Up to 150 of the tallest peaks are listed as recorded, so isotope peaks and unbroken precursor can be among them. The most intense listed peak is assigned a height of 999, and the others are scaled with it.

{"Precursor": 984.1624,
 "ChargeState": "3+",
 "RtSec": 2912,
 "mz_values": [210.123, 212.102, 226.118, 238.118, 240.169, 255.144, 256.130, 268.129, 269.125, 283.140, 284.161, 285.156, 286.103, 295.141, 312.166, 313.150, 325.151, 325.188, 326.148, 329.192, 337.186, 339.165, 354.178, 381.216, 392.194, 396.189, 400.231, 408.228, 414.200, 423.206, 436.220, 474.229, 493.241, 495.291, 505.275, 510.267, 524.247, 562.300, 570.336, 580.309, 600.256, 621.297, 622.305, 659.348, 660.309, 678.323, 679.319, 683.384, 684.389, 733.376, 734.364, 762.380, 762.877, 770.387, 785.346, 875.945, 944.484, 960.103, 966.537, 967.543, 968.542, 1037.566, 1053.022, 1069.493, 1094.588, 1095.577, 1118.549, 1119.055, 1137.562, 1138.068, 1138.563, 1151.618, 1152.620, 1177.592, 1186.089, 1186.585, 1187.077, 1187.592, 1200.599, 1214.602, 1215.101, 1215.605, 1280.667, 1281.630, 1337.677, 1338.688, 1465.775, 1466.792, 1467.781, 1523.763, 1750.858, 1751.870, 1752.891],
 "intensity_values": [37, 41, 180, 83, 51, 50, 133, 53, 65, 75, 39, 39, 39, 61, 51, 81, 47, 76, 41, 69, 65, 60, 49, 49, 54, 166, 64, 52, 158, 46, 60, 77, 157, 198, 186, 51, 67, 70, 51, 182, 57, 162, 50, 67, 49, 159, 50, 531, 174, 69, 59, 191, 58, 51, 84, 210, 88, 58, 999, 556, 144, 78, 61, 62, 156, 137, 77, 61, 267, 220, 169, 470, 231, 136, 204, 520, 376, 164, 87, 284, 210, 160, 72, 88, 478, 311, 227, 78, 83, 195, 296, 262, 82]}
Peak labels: int. GPA (226.118); b3-H2O (238.118); y2-NH3 (255.144); b3 (256.130); int. GPP[+15.9949] (268.129); int. GPAG (283.140); int. P[+15.9949]GL (284.161); a4 (285.156); int. P[+15.9949]GD (286.103); b4-H2O (295.141); y3-NH3 (312.166); b4 (313.150); int. GPP[+15.9949]G (325.151); int. GPIG (325.188); y3 (329.192); int. P[+15.9949]GPA (339.165); int. PAGQ (354.178); int. IGPP[+15.9949] (381.216); b5-H2O (392.194); int. P[+15.9949]GPAG (396.189); y4 (400.231); int. P[+15.9949]GDK (414.200); int. PP[+15.9949]GPA (436.220); int. PP[+15.9949]GPAG (493.241); b6-H2O (505.275); int. P[+15.9949]GPAGQ (524.247); b7-H2O (562.300); y6 (570.336); b7 (580.309); b8-H2O (659.348); y7 (683.384); y7+i (684.389); y19^2 (875.945); b11 (944.484); y10 (966.537); y10+i (967.543); y10+2i (968.542); y11 (1037.566); b25-NH3^2 (1069.493); y12 (1094.588); y25^2 (1137.562); y25^2+i (1138.068); y25^2+2i (1138.563); y13 (1151.618); y13+i (1152.620); y26^2 (1186.089); y26^2+i (1186.585); y26^2+2i (1187.077); b14 (1200.599); y27^2 (1214.602); y27^2+i (1215.101); y27^2+2i (1215.605); y14 (1280.667); y15 (1337.677); y15+i (1338.688); y16 (1465.775); y19 (1750.858); y19+i (1751.870)
Likeliest peptide: GPTGPIGPP[+15.9949]GPAGQP[+15.9949]GDKGEGGAP[+15.9949]GLP[+15.9949]GIAGPR - moderate
Measured neutral mass: 2949.465 Da

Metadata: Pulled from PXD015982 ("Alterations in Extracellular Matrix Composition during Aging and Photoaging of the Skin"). Taxonomy: Homo sapiens. Experimental condition: material: skin, inner arm (sun-protected); extract: insoluble ECM fraction (CNBr digest). Digestion of the proteins employed trypsin. Instrument used: LTQ Orbitrap Velos.